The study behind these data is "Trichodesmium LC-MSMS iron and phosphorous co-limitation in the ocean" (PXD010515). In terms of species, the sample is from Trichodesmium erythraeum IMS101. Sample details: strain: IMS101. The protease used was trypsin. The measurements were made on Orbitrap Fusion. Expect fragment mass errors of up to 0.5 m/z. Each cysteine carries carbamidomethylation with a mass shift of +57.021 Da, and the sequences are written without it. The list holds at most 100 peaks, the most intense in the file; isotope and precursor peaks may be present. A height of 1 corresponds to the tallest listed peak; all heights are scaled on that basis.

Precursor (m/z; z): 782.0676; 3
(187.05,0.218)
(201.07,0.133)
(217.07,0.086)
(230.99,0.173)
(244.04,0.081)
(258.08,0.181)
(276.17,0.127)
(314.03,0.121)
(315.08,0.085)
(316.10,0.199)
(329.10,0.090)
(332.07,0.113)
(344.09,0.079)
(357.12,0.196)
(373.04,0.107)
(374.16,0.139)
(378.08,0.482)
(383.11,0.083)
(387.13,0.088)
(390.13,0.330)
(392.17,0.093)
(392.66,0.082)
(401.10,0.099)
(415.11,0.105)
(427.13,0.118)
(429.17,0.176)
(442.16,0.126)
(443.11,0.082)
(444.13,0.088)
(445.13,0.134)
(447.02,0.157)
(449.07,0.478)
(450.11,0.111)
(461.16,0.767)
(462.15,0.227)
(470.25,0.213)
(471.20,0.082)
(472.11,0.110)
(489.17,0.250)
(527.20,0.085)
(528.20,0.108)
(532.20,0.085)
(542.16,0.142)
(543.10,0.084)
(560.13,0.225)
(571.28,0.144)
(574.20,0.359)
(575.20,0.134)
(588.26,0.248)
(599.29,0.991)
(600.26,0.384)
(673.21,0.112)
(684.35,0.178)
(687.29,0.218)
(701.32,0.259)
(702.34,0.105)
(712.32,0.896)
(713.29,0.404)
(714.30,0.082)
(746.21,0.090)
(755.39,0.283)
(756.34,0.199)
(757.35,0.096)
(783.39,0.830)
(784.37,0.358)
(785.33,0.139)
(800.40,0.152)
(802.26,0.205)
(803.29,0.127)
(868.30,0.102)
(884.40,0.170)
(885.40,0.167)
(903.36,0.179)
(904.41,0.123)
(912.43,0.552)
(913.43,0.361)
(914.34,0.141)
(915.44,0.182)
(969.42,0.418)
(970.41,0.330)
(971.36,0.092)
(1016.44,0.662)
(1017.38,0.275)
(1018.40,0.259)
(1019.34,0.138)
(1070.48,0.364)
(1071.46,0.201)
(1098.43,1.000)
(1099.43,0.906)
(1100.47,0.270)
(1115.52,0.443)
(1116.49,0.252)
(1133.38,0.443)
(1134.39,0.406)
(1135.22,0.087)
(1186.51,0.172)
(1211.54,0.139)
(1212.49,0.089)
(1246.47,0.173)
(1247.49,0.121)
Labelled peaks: 258.08: b2; 276.17: y2; 329.10: a3; 344.09: y6(2+); 357.12: b3; 373.04: y3-17; 390.13: y3; 392.17: b7(2+); 444.13: y4-17; 461.16: y4; 462.15: y4 iso1; 470.25: b4; 471.20: b4 iso1; 571.28: a5; 574.20: y5; 575.20: y5 iso1; 599.29: b5; 600.26: b5 iso1; 684.35: a6; 687.29: y6; 712.32: b6; 713.29: b6 iso1; 755.39: a7; 802.26: y7; 803.29: y7 iso1; 884.40: a8; 903.36: y8; 904.41: y8 iso1; 912.43: b8; 913.43: b8 iso1; 969.42: b9; 970.41: b9 iso1; 1018.40: y9; 1019.34: y9 iso1; 1098.43: b10; 1133.38: y10; 1211.54: b11; 1212.49: b11 iso1; 1246.47: y11; 1247.49: y11 iso1
Likeliest peptide: RTVIELAEGELDDTDLIANEK, firm, 99%
Elemental formula: C99H166N26O39
Backbone bonds with an ion: 18 of 20
Taxon: Trichodesmium erythraeum
Measured neutral mass: 2343.181 Da